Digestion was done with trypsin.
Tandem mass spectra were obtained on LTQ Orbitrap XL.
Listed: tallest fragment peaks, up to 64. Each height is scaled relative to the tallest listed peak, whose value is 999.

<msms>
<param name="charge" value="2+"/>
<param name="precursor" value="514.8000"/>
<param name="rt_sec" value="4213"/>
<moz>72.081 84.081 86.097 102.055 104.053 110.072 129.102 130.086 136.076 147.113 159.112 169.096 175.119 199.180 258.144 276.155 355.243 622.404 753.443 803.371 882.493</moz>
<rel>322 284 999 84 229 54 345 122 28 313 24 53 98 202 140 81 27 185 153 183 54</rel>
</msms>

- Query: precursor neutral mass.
  1027.585 Da [(m/z − 1.00728) × 2].

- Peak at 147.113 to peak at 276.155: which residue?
  They sit 129.042 apart, and that matches glutamate (E) (residue mass 129.043).

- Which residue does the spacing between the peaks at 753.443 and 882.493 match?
  Between the peaks lies a gap of 129.050, matching glutamate (E), for which the residue mass is 129.043.

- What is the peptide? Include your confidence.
  RVVPGLMEK 99%

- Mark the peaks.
  147.113 is y1, 276.155 is y2, 355.243 is b3, 622.404 is b6, 753.443 is b7, 882.493 is b8, 129.102 is y1-H2O, 130.086 is y1-NH3, 258.144 is y2-H2O, 72.081 is immonium V, 84.081 is immonium K-NH3, 86.097 is immonium L/I, 102.055 is immonium E, 104.053 is immonium M

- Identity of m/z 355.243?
  m/z 355.243 is due to b3, that is, the first 3 residues (RVV), charge 1+.

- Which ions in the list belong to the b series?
  b3, b6, b7 and b8.

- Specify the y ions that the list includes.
  y1 and y2.

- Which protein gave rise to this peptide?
  N(4)-bis(aminopropyl)spermidine synthase C-terminal domain-containing protein (PP_5395, Q88BY9), residues 221 to 229.